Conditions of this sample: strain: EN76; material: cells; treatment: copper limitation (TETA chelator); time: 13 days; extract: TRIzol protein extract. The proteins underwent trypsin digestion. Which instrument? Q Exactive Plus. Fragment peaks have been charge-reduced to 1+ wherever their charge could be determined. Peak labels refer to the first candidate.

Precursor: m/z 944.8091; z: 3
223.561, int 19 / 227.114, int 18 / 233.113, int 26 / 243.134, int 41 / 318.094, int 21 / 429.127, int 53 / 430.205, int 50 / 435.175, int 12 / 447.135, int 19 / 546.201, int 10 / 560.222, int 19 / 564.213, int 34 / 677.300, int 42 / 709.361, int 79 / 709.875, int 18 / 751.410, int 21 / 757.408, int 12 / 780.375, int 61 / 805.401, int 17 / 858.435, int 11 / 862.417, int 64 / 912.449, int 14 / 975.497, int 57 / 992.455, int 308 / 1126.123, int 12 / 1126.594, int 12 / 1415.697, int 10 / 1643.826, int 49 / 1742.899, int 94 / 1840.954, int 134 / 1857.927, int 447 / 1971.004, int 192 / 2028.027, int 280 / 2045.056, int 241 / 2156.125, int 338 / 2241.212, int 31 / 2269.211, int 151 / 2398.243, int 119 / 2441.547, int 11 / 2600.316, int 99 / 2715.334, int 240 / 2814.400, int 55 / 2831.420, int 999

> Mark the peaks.
b2-NH3 (227.114), y2 (233.113), internal-LE (243.134), internal-SDD (318.094), b4 (430.205), y4 (435.175), internal-ESDD (447.135), y5-H2O (546.201), y5 (564.213), y6 (677.300), b14²⁺ (709.361), b8 (780.375), y7 (805.401), y8 (862.417), y9 (975.497), b10 (992.455), b22-NH3²⁺ (1126.594), y13 (1415.697), b16 (1643.826), b17 (1742.899), y17 (1840.954), b18 (1857.927), b19 (1971.004), b20 (2028.027), b21 (2156.125), a22 (2241.212), b22 (2269.211), b23 (2398.243), b25 (2600.316), b26 (2715.334)

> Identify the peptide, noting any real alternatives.
SRGEHAAAPDVAVRPEVDLGKLESDDV
Conf.: 99%

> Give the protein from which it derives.
Probable tRNA pseudouridine synthase B (truB, A0A060HG65), residues 325 to 351.

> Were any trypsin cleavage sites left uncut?
2 in total, after R2 and K21.

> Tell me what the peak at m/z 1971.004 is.
m/z 1971.004 is b19: the first 19 residues (SRGEHAAAPDVAVRPEVDL), charge 1+.